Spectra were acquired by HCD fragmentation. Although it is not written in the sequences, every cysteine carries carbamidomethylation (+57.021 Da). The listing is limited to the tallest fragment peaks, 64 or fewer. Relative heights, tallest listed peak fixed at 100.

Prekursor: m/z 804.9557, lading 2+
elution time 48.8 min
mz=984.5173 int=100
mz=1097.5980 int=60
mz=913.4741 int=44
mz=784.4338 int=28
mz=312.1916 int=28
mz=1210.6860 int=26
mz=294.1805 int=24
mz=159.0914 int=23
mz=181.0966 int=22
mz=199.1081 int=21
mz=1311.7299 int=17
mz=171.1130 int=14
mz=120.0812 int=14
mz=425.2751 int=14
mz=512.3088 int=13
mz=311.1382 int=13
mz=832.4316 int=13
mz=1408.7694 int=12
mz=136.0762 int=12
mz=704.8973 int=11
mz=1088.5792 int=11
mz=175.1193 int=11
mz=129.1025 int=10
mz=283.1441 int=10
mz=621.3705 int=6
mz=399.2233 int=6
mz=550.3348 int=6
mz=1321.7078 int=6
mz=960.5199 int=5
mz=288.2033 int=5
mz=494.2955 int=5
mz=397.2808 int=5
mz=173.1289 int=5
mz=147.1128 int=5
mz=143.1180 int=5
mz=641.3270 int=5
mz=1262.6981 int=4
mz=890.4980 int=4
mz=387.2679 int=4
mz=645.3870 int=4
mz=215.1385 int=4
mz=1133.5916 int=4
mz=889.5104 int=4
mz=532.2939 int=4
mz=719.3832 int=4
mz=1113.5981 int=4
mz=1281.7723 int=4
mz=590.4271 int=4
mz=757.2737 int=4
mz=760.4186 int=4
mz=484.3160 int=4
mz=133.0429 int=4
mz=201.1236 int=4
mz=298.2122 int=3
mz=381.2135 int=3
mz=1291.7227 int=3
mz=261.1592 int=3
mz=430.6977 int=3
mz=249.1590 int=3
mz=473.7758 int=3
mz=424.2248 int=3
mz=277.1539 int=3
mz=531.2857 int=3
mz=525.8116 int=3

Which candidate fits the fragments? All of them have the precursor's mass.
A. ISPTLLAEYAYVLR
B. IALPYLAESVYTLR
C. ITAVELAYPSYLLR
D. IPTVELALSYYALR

The answer is A.

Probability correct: 0.99
Fragment annotation:
| m/z | ion |
|---|---|
| 175.1193 | y1 |
| 288.2033 | y2 |
| 387.2679 | y3 |
| 550.3348 | y4 |
| 621.3705 | y5 |
| 784.4338 | y6 |
| 913.4741 | y7 |
| 984.5173 | y8 |
| 1097.5980 | y9 |
| 1210.6860 | y10 |
| 1311.7299 | y11 |
| 1408.7694 | y12 |
| 704.8973 | y12²⁺ |
| 201.1236 | b2 |
| 399.2233 | b4 |
| 512.3088 | b5 |
| 1321.7078 | b12 |
| 381.2135 | b4-H2O |
| 494.2955 | b5-H2O |
| 173.1289 | a2 |
| 484.3160 | a5 |
| 171.1130 | PT-CO internal |
| 181.0966 | PT-H2O internal |
| 199.1081 | PT internal |
| 215.1385 | TL internal |
| 294.1805 | PTL-H2O internal |
| 298.2122 | LLA internal |
| 312.1916 | PTL internal |
| 425.2751 | PTLL internal |
| 136.0762 | Imm-Y |